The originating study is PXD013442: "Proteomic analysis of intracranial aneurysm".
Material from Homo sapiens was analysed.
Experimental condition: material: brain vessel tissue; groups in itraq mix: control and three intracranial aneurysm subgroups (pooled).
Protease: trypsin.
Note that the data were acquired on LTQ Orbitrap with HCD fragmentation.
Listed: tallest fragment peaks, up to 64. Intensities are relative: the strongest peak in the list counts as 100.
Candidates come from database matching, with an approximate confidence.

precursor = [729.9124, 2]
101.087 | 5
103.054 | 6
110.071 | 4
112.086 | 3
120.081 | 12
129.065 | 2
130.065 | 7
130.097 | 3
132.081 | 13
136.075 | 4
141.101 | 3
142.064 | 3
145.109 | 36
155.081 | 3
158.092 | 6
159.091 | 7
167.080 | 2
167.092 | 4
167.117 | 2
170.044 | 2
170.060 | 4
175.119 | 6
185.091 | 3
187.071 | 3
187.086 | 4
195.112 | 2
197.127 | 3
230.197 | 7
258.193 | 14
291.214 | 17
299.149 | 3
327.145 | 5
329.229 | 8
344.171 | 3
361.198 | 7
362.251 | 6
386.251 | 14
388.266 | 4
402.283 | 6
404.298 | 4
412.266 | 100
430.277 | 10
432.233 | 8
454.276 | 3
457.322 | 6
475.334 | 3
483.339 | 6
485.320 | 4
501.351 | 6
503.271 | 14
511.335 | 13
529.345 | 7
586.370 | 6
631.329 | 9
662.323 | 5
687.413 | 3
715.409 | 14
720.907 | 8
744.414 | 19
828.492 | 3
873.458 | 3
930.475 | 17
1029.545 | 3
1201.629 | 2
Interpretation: (+144.10)-LATVGELQAAWR
Confidence: 0.99
PTMs: an iTRAQ 4-plex tag on the N-terminus
Elemental formula: C63[13C]3H107N18[15N]O18
Monoisotopic mass: 1457.8112 Da
Precursor mass error: -0.7 ppm
Intensity explained: 67%
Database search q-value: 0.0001
Protein's organism: Homo sapiens
Neutral mass: 1457.810 Da
Residues whose order the peaks leave open: none
Labelled peaks: 112.086: imm(R-NH3) | 145.109: intact tag | 158.092: y1-NH3 | 159.091: imm(W) | 175.119: y1 | 187.071: int(GE) | 230.197: a1 | 258.193: b1 | 329.229: b2 | 344.171: y2-NH3 | 361.198: y2 | 402.283: a3 | 412.266: b3-H2O | 430.277: b3 | 432.233: y3 | 501.351: a4 | 503.271: y4 | 511.335: b4-H2O | 529.345: b4 | 586.370: b5 | 631.329: y5 | 687.413: a6 | 715.409: b6 | 720.907: p-H2O++ | 744.414: y6 | 828.492: b7 | 873.458: y7 | 930.475: y8 | 1029.545: y9 | 1201.629: y11